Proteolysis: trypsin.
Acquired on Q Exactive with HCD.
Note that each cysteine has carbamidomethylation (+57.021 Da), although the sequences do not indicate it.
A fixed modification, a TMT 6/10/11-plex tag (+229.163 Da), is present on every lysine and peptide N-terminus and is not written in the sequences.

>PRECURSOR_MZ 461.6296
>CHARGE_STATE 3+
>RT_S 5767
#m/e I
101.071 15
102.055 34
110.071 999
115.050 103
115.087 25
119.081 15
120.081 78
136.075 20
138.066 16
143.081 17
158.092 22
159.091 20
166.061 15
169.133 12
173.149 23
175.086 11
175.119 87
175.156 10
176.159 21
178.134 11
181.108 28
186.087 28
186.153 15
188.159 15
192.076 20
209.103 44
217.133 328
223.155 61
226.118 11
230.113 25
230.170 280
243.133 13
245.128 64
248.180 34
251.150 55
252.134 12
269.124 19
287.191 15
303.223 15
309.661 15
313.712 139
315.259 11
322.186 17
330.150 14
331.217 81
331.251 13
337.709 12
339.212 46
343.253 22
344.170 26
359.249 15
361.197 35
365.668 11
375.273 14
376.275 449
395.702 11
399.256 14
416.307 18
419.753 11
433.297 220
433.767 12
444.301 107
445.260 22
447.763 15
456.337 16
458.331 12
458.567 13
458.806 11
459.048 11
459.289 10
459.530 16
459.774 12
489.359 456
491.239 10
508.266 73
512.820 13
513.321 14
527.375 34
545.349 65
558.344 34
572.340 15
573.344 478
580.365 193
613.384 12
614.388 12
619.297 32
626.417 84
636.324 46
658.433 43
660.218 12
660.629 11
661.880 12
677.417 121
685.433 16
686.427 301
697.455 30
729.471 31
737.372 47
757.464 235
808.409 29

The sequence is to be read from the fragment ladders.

From precursor m/z 461.6296 and charge 3+, the neutral mass comes to 1381.867 Da.

y ions: C-terminus first, starting mass water plus a proton (19.018):
y1 376.275: +357.257 = K(+229.16)
y2 489.359: +113.084 = L/I
y3 626.417: +137.058 = H
y4 697.455: +71.038 = A
From the final y ion to the whole peptide (MH+): 685.42 = an unread stretch

b-ion ladder, read starting at the N-terminus, from a single proton (1.007):
b1 331.217: +330.210 = T with the terminal +229.16
b2 444.301: +113.084 = L/I
b3 573.344: +129.043 = E
b4 686.427: +113.083 = L/I
b5 757.464: +71.037 = A
End of the b ladder to MH+ - H2O: 607.40 = an unread stretch

Assigned peptide TLELAHLK, theoretical mass 1381.870 Da. Note that the steps do not separate L from I.

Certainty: secure, 99%
Annotation: 102.055 imm E, 110.071 imm H, 181.108 int. AH-CO, 209.103 int. AH, 223.155 int. HL-CO, 230.170 tag ion, 243.133 int. LE, 251.150 int. HL, 303.223 a1, 313.712 y3 2+, 322.186 int. LAH, 331.217 b1, 359.249 y1-NH3, 376.275 y1, 416.307 a2, 444.301 b2, 447.763 b6 2+, 489.359 y2, 545.349 a3, 573.344 b3, 626.417 y3, 658.433 a4, 686.427 b4, 697.455 y4, 729.471 a5, 757.464 b5